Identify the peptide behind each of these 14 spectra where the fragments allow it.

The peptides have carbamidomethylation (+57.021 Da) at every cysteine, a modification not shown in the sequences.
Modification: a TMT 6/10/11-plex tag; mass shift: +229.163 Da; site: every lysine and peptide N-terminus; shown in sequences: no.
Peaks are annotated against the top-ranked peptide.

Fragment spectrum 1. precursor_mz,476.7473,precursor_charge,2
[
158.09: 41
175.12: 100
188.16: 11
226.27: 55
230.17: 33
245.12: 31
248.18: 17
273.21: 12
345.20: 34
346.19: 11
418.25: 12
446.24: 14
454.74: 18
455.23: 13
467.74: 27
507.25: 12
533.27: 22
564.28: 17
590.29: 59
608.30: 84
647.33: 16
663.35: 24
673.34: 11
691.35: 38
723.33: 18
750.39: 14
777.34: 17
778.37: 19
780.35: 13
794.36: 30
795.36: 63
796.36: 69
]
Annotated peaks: 175.12 [y1]; 608.30 [y6]; 590.29 [b4]; 158.09 [y1-NH3]; 691.35 [b5]; 345.20 [b1]; 230.17 [whole tag]; 245.12 [y2-NH3]; 467.74 [precursor-H2O^2+]; 533.27 [b3]; 778.37 [b6]; 446.24 [b2]; 507.25 [y5]; 418.25 [a2]; 673.34 [b5-H2O]
Likeliest peptide: DTSGTSR (confidence 0.90)

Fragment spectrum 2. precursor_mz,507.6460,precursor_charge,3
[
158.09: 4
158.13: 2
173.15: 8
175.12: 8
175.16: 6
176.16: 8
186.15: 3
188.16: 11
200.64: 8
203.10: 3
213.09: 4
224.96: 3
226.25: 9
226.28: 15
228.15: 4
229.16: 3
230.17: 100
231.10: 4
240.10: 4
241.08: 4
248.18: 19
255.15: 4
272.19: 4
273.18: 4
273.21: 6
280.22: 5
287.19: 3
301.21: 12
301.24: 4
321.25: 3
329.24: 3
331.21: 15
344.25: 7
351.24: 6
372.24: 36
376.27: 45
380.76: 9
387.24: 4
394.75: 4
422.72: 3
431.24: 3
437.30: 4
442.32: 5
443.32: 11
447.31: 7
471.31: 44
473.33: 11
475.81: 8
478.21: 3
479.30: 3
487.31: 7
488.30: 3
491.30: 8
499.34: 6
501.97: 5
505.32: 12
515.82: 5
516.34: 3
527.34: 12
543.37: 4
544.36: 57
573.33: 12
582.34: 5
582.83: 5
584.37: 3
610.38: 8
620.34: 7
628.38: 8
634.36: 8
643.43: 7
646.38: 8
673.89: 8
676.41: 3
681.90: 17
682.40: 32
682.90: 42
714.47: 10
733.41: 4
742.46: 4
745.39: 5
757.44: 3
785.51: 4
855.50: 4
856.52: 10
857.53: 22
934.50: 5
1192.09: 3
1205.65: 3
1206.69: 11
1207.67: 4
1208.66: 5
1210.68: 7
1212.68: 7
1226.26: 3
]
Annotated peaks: 230.17 [whole tag]; 376.27 [y1]; 573.33 [b6^2+]; 491.30 [y2]; 620.34 [y3]; 351.24 [b2^2+]; 934.50 [y6]; 515.82 [b5^2+]; 501.97 [precursor-NH3^3+]; 394.75 [b3^2+]
Likeliest peptide: KNSLEDK (confidence 0.80); alternatively other (confidence 0.20)

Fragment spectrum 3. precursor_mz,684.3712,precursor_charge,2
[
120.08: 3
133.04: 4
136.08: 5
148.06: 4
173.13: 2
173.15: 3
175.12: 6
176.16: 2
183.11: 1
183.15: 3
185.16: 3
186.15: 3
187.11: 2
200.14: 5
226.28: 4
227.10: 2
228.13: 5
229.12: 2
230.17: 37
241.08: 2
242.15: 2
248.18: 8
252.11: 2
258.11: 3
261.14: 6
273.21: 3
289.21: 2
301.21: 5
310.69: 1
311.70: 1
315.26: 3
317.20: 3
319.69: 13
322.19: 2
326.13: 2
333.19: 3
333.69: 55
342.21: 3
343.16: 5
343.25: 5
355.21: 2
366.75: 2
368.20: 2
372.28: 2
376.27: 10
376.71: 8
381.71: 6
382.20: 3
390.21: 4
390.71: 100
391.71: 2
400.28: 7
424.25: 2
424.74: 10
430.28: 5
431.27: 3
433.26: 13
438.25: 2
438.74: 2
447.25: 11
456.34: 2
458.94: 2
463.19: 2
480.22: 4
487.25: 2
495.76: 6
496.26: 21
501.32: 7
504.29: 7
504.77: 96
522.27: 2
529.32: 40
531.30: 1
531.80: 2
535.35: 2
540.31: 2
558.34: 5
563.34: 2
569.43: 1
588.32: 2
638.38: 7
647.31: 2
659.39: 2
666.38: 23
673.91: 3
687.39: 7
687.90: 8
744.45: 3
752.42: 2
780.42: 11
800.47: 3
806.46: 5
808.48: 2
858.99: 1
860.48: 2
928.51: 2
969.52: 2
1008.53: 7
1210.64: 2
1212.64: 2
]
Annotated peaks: no ion series assigned
Likeliest peptide: no reliable match

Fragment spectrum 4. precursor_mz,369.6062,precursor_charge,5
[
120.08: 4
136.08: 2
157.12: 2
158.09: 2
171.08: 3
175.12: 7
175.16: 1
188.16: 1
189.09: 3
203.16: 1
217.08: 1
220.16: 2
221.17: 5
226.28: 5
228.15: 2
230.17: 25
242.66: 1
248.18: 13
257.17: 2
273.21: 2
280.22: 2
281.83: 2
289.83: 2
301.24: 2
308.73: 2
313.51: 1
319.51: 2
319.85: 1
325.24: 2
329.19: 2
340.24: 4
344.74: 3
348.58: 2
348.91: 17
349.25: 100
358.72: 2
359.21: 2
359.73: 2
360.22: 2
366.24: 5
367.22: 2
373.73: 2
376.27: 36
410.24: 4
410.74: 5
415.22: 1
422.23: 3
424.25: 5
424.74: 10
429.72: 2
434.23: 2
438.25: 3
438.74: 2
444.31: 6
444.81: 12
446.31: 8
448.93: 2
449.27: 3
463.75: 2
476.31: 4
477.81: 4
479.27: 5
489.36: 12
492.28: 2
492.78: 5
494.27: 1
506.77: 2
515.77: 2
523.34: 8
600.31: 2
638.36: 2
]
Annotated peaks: no ion series assigned
Likeliest peptide: no peptide assigned

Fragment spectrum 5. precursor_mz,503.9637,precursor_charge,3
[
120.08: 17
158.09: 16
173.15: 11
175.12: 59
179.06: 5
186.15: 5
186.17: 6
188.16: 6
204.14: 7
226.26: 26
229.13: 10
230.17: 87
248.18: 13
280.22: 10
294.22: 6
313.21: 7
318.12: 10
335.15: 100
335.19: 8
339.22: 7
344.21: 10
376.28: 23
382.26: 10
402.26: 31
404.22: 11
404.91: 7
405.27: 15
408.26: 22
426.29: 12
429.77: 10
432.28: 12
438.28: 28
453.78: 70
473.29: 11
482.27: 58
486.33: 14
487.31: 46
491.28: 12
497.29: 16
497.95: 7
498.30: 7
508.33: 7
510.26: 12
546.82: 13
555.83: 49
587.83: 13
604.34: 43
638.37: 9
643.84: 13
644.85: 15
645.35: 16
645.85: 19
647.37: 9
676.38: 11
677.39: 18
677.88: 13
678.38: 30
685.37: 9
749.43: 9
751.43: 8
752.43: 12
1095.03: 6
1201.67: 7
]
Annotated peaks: no ion series assigned
Likeliest peptide: no confident match

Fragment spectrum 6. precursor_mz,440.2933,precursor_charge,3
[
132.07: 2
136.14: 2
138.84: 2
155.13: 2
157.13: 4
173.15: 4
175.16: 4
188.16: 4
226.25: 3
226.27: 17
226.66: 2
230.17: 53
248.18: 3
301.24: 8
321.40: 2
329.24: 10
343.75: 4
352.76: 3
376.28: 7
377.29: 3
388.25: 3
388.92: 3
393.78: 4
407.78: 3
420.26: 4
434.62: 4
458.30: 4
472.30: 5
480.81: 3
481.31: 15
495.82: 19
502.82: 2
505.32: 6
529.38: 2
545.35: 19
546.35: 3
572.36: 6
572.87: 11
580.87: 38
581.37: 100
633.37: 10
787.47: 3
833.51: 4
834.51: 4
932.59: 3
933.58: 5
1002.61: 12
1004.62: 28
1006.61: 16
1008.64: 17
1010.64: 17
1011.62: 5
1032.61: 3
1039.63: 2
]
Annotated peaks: no ion series assigned
Likeliest peptide: no confident match

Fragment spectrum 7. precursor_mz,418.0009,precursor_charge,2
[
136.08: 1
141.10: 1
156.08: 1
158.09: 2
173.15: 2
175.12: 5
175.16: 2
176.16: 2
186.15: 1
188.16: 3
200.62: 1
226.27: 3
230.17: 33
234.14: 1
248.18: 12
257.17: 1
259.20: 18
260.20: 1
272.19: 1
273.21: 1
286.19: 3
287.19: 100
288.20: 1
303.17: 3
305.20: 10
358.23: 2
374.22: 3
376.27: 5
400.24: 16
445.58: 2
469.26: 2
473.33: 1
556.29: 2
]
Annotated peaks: no ion series assigned
Likeliest peptide: no peptide assigned

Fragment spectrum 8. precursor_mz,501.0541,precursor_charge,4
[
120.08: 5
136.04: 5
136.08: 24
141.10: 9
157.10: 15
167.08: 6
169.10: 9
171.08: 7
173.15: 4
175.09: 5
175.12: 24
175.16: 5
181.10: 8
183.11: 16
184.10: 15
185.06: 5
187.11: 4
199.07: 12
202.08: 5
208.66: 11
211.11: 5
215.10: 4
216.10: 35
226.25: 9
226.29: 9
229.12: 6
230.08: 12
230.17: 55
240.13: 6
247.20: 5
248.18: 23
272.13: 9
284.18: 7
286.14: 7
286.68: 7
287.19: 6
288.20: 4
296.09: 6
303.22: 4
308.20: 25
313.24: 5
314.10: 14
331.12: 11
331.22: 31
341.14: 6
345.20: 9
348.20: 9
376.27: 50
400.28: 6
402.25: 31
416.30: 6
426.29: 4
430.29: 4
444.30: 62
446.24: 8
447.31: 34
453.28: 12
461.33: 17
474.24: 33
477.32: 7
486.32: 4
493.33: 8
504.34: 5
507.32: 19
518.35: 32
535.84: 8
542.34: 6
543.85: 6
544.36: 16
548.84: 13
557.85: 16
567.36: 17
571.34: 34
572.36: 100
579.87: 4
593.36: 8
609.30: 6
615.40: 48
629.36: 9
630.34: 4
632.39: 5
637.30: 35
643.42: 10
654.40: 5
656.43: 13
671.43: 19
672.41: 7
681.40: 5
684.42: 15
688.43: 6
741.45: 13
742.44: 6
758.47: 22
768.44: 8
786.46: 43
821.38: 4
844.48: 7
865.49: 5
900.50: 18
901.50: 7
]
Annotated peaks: no ion series assigned
Likeliest peptide: unassigned

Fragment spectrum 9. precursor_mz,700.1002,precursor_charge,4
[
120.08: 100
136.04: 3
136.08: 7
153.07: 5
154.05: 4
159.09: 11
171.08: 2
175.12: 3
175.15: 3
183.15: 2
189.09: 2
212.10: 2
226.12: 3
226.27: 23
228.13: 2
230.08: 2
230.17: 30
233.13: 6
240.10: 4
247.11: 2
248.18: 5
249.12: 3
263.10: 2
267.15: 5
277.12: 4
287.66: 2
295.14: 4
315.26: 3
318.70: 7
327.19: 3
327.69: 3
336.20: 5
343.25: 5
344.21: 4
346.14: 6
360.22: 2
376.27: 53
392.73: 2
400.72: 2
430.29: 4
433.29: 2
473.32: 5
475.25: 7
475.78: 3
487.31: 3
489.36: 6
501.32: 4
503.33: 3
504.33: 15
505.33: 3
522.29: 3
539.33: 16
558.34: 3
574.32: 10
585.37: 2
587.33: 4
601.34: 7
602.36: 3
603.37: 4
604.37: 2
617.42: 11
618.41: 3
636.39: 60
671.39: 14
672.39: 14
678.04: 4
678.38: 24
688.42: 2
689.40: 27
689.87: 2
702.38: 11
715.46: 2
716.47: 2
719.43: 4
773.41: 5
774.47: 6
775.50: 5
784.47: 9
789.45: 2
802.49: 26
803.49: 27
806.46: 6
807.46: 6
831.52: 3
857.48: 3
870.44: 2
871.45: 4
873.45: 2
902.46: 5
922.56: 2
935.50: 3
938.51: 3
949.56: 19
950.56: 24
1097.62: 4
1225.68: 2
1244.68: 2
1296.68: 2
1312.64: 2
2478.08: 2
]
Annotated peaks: 120.08 [immonium F]; 376.27 [y1]; 230.17 [whole tag]; 504.33 [y2]; 702.38 [b4]; 159.09 [immonium W]; 617.42 [y3]; 574.32 [b3]; 475.25 [b2]; 773.41 [b5]; 902.46 [b6]; 344.21 [b1]; 487.31 [y2-NH3]; 831.52 [y5]
Likeliest peptide: NMVQAEQENDTSGWFDVLQK (confidence 0.95)

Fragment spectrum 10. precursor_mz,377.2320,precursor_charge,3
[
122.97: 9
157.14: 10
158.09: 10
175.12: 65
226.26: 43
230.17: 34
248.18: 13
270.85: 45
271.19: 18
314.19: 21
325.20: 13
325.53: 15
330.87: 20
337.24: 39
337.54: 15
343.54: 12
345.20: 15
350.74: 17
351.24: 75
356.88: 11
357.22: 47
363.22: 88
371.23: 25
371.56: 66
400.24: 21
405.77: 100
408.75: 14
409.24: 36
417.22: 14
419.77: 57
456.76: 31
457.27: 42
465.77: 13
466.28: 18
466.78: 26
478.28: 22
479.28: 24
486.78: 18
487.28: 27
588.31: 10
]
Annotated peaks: no ion series assigned
Likeliest peptide: not identified

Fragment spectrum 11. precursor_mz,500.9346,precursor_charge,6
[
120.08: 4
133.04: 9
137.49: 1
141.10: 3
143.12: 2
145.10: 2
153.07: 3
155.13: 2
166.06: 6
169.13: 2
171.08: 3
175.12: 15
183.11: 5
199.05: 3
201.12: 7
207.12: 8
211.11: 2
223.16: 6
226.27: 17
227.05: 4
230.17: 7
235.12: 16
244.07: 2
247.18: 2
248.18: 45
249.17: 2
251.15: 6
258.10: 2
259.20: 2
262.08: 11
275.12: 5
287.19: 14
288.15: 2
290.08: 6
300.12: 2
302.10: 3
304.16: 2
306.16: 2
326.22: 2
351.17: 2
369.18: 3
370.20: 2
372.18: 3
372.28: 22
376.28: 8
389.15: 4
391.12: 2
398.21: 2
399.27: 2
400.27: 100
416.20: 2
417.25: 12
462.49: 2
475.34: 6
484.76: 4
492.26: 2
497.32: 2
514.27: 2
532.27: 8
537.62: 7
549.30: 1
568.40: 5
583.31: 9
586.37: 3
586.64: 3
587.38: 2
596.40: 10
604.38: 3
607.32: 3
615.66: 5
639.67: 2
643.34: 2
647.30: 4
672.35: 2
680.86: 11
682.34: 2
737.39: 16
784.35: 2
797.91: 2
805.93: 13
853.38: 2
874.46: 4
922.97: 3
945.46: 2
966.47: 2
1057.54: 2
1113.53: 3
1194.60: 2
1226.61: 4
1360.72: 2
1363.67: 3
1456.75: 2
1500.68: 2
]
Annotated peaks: no ion series assigned
Likeliest peptide: not identified

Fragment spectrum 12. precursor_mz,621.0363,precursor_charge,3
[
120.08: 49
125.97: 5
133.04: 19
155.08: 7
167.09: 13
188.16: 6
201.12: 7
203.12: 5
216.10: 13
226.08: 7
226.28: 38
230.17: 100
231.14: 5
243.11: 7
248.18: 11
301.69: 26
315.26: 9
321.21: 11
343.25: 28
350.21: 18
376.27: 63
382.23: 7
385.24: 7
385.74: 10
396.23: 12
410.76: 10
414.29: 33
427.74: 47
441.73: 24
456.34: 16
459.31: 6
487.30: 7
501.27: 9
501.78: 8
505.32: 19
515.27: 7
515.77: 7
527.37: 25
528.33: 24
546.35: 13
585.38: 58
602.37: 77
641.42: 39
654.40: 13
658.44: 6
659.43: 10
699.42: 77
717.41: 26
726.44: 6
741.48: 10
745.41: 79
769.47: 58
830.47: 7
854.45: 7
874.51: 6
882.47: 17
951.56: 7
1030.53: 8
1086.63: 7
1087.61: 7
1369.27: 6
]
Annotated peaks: no ion series assigned
Likeliest peptide: unidentified

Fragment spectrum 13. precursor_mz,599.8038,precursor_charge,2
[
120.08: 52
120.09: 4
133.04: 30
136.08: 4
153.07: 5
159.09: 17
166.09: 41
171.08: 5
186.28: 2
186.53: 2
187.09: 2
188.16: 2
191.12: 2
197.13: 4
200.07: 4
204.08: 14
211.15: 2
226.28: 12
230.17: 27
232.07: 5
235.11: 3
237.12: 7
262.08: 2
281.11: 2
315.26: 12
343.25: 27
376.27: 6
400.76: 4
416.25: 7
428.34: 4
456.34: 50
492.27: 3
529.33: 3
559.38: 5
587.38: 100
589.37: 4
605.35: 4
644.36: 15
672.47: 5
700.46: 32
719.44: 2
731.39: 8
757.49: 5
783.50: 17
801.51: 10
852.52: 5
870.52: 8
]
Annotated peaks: no ion series assigned
Likeliest peptide: unassigned

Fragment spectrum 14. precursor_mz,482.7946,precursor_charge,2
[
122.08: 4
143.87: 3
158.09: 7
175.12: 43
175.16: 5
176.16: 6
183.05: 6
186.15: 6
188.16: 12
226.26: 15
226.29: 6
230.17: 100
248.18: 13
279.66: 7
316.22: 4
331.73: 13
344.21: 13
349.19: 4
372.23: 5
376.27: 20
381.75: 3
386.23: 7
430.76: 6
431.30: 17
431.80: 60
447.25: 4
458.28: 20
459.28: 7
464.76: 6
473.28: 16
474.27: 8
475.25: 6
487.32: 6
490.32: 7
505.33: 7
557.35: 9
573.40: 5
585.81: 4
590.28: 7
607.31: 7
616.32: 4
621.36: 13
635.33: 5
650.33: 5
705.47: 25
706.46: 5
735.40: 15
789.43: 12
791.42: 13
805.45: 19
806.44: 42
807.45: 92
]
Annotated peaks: no ion series assigned
Likeliest peptide: no peptide assigned

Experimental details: Biological source: Homo sapiens. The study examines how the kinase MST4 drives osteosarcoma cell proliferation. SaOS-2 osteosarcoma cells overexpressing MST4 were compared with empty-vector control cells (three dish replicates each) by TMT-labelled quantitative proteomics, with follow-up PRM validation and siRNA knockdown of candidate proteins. Cell pellets lysed in SDT buffer, FASP trypsin digestion, TMT 6-plex labelling, high-pH reverse-phase fractionation, nanoLC C18 separation, Orbitrap data-dependent top10 HCD acquisition in positive mode. Sample conditions: strain: SaOS-2; material: osteosarcoma cells; tmt mix: MST4 overexpression and empty vector control, three replicates each. The digest was prepared with trypsin. Instrument: Orbitrap Fusion; fragmentation: HCD.